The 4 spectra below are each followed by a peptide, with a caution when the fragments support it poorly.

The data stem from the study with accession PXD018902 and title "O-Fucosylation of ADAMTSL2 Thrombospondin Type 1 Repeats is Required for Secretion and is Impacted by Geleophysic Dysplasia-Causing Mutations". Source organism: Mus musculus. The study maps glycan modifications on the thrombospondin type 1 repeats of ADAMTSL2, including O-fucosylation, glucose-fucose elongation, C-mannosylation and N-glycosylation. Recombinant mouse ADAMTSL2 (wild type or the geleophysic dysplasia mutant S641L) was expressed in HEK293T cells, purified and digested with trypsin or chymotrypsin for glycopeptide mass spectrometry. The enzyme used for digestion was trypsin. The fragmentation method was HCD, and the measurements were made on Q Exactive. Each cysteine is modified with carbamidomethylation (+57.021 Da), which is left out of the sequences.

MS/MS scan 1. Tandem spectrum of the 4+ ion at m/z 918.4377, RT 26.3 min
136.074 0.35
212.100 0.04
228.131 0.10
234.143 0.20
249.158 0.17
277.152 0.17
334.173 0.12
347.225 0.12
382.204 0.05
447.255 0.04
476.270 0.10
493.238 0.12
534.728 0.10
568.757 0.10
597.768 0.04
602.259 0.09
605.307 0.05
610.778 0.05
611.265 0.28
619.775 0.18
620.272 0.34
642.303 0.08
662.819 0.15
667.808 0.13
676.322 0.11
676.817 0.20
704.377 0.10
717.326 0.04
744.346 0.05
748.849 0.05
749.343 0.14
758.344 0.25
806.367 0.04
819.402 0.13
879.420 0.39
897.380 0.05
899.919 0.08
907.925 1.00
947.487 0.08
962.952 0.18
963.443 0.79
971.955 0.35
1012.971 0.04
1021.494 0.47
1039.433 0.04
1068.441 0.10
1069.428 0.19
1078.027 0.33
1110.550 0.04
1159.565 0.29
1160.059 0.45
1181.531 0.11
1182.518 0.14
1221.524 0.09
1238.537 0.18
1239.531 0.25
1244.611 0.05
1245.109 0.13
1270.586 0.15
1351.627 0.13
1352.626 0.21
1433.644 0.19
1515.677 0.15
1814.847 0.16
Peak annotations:
* 136.074 = immonium Y
* 334.173 = int GIY
* 819.402 = b(7)-18
* 962.952 = y(16)-17^2
* 1021.494 = y(8)
* 1160.059 = y(19)^2
* 1182.518 = b(10)
* 1221.524 = b(11)-18
* 1239.531 = b(11)
* 1245.109 = y(21)^2
* 1352.626 = b(12)
* 1515.677 = b(13)
First choice: DQYIIFGTEDGIYTLNLNELHEATMEQLFPR - 0.25; else other - 0.75

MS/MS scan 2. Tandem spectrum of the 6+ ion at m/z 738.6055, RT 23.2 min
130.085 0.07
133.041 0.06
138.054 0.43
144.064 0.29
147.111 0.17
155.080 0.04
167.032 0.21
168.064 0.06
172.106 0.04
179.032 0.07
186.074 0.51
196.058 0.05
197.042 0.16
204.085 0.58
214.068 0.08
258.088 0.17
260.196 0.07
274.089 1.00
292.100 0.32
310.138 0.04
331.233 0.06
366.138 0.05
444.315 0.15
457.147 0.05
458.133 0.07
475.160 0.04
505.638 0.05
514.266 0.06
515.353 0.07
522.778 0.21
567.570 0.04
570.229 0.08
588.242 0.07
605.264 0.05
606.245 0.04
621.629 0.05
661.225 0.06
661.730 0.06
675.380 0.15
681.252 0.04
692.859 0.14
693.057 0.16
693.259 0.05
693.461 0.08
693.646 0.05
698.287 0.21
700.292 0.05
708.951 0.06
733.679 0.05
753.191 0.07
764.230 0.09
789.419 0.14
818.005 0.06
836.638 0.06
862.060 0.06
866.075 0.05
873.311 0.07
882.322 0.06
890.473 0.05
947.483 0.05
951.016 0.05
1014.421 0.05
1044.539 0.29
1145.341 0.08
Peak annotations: none
First choice: unknown

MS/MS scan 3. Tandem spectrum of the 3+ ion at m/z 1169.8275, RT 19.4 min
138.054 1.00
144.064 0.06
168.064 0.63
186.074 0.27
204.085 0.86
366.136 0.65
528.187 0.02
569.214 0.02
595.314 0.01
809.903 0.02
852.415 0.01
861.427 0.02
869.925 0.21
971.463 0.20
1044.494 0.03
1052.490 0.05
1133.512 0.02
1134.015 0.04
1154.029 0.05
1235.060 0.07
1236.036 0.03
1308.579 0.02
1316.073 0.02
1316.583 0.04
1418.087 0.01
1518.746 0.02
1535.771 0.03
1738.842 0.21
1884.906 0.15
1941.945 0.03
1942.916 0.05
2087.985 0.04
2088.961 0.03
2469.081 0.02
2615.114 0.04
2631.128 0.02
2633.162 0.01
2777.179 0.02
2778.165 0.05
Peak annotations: none
First choice: no peptide assigned

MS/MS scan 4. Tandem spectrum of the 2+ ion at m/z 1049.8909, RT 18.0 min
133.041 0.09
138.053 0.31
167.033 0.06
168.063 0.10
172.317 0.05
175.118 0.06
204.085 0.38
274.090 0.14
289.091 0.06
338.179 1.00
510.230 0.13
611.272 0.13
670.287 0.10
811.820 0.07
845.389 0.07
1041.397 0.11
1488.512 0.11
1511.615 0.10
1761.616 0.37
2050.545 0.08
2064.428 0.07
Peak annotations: none
First choice: not identified